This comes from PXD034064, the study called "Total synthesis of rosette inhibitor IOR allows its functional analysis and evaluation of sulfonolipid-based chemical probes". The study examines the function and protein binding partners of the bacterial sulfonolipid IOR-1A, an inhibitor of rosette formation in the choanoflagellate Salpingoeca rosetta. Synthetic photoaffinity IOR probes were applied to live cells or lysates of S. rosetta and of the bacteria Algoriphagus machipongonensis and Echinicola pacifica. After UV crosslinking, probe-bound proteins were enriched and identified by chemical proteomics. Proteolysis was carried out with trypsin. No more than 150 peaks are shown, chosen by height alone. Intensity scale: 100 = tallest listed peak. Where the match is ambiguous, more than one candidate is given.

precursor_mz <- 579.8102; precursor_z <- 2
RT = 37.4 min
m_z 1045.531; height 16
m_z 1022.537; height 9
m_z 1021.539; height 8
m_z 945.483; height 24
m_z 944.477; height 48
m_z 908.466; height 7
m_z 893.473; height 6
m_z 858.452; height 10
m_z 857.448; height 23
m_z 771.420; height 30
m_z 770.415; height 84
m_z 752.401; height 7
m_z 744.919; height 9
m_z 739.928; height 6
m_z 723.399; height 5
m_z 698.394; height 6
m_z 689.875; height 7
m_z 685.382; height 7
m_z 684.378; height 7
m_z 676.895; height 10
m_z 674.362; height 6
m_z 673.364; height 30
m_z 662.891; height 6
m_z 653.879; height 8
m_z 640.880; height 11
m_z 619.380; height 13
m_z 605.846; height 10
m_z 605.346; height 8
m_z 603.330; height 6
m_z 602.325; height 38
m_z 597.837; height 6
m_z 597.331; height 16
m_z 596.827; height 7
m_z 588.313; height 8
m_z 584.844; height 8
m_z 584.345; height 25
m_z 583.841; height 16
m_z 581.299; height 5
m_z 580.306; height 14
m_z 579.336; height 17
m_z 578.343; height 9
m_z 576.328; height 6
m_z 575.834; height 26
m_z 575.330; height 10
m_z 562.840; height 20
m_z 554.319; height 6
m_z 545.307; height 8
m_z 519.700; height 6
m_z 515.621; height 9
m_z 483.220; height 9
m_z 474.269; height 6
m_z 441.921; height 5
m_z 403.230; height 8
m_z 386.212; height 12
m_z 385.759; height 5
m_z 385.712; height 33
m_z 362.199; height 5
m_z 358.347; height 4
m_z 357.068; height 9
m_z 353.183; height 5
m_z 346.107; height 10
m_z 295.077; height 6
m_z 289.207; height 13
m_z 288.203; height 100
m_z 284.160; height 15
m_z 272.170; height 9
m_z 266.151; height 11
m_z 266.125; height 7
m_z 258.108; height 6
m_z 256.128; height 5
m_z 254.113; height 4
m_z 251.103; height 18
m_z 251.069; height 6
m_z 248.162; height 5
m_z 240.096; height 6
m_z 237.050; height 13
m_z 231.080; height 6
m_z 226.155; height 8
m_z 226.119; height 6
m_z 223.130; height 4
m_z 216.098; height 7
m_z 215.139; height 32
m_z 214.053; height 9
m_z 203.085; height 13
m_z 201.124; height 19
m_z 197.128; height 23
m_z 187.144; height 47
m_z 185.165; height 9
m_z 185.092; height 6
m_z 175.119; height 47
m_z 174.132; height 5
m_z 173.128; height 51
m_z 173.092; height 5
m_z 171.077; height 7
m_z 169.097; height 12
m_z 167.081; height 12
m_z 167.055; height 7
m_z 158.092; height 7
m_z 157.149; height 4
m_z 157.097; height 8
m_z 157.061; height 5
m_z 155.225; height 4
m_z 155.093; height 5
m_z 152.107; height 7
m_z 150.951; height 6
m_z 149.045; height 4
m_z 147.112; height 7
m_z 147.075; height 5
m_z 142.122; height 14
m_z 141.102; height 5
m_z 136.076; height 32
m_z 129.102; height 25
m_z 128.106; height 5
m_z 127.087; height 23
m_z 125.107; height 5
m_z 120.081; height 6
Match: LTSSPAGAADLR
Match confidence: high, 99%
Calculated mass: 1157.6041 Da
Bonds covered: 11 of 11
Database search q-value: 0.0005
Source protein: E3 ubiquitin-protein ligase listerin (PTSG_04311, F2U867)
Species: Salpingoeca rosetta
Residues whose order the peaks leave open: none
Identified fragments:
141.102,internal PA-CO
157.097,internal SP-CO
158.092,y1-NH3+
167.081,internal SP-H2O
169.097,internal PA
175.119,y1+
185.092,internal SP
187.144,a2+
197.128,b2-H2O+
215.139,b2+
226.119,internal PAG
256.128,internal SPA
258.108,internal AAD
284.160,b3-H2O+
288.203,y2+
289.207,y2+ 13C
385.712,y8++
386.212,y8++ 13C
403.230,y3+
474.269,y4+
483.220,internal PAGAAD
545.307,y5+
602.325,y6+
603.330,y6+ 13C
673.364,y7+
674.362,y7+ 13C
752.401,y8-H2O+
770.415,y8+
771.420,y8+ 13C
857.448,y9+
858.452,y9+ 13C
944.477,y10+
945.483,y10+ 13C
1045.531,y11+